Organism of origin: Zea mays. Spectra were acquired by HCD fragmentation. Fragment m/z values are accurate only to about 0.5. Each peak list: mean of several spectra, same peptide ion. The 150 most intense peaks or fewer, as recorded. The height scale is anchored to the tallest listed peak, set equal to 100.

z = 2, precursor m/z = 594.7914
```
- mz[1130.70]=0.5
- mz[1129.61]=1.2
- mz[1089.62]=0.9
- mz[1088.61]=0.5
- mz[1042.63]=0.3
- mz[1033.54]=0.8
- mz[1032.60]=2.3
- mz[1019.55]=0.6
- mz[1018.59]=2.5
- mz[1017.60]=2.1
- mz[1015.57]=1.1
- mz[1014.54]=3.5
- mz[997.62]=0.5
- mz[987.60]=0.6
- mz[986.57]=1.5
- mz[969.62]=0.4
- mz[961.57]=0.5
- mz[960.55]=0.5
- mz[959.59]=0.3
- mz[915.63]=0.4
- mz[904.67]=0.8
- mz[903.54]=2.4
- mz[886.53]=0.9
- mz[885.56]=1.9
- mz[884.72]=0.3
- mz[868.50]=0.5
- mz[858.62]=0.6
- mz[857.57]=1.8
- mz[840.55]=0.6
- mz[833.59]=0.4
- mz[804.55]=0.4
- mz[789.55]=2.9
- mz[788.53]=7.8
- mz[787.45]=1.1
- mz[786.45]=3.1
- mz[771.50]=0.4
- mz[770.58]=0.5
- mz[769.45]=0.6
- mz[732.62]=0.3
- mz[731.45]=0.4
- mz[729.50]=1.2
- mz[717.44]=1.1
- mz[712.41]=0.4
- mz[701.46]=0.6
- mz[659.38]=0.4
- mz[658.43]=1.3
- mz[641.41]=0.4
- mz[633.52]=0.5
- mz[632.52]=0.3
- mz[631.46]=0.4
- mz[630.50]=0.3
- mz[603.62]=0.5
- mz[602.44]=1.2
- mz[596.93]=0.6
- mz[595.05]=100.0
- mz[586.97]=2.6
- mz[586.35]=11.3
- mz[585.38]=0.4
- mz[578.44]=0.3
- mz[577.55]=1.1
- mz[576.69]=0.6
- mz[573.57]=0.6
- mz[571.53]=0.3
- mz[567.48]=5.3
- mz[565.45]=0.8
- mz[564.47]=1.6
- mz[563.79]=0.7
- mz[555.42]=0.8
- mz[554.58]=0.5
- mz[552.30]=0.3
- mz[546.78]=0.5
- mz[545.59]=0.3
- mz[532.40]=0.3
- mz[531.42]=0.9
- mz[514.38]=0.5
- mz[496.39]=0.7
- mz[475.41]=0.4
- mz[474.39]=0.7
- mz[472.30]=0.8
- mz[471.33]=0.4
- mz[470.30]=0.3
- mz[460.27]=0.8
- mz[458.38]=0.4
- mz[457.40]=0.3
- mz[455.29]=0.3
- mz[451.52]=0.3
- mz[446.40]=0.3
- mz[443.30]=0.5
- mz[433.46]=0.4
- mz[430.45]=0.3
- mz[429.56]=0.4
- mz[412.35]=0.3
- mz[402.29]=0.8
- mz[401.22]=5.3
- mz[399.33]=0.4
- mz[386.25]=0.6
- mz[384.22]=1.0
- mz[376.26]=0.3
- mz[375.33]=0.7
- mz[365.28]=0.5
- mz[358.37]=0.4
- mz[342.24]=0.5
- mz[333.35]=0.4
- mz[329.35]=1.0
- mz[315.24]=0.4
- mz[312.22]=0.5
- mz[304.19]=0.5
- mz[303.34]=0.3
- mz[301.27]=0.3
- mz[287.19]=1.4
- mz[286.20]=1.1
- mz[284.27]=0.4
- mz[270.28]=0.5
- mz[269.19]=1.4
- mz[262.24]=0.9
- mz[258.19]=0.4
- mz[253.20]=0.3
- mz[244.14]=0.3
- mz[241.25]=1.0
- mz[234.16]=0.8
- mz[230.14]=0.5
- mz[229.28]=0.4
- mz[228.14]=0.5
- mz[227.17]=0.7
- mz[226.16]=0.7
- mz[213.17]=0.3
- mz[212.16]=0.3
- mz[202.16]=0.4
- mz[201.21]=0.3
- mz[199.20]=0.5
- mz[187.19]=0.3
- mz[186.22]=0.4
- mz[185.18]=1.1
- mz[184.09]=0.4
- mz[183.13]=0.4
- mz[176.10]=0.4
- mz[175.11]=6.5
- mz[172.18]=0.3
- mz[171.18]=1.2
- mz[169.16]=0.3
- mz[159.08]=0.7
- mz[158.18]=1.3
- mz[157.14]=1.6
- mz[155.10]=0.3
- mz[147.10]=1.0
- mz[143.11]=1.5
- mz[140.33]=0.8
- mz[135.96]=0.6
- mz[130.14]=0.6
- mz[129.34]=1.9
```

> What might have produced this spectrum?
REDAWAGVER - secure

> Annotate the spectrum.
175.11 y1 +R, 304.19 y2 +E, 460.27 y4 +GV, 531.42 y5 +A, 717.44 y6 +W, 788.53 y7 +A, 903.54 y8 +D, 1032.60 y9 +E, 286.20 b2 +RE, 401.22 b3 +D, 472.30 b4 +A, 658.43 b5 +W, 729.50 b6 +A, 786.45 b7 +G, 885.56 b8 +V, 1014.54 b9 +E, 157.14 y1-H2O, 287.19 y2-NH3, 514.38 y5-NH3, 269.19 b2-NH3, 384.22 b3-NH3, 455.29 b4-NH3, 641.41 b5-NH3, 712.41 b6-NH3, 769.45 b7-NH3, 868.50 b8-NH3, 129.34 a1, 857.57 a8, 986.57 a9, 402.29 b3 13C, 532.40 y5 13C, 659.38 b5 13C, 787.45 b7 13C, 789.55 y7 13C, 886.53 b8 13C, 904.67 y8 13C, 1015.57 b9 13C, 1033.54 y9 13C

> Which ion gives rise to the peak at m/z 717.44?
m/z 717.44 corresponds to y6, i.e. the last 6 residues (WAGVER), charge 1+.

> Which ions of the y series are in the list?
y1, y2, y4, y5, y6, y7, y8 and y9.

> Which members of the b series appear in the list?
b2, b3, b4, b5, b6, b7, b8 and b9.